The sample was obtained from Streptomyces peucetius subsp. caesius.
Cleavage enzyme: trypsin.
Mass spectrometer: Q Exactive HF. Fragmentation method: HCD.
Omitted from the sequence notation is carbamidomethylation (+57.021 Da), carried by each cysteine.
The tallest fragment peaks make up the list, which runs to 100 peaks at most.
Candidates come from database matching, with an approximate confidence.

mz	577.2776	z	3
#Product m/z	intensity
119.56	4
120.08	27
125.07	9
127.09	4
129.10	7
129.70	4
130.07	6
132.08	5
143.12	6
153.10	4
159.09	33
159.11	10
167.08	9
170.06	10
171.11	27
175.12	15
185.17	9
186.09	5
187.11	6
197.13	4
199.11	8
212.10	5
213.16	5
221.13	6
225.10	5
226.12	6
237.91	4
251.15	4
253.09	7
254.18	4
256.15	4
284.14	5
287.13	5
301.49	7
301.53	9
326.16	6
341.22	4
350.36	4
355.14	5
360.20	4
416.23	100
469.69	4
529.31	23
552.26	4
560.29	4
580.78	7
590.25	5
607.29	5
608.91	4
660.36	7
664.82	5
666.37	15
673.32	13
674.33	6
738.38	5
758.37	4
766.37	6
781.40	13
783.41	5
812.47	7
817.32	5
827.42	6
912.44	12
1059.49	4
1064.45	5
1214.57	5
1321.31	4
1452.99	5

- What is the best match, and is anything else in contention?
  {"TPWGQTFMDHLPSGR": 0.99}

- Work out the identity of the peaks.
  Imm-F 120.08
Imm-W 159.09
a2+ 171.11
y1+ 175.12
int GQ 186.09
b2+ 199.11
int DH-CO 225.10
int HL 251.15
int DH 253.09
int PW-CO 256.15
int PW 284.14
int GQT 287.13
y4+ 416.23
y5+ 529.31
b5-H2O+ 552.26
y10++ 580.78
y6+ 666.37
y12++ 673.32
y7+ 781.40
y8+ 912.44
y9+ 1059.49
b9+ 1064.45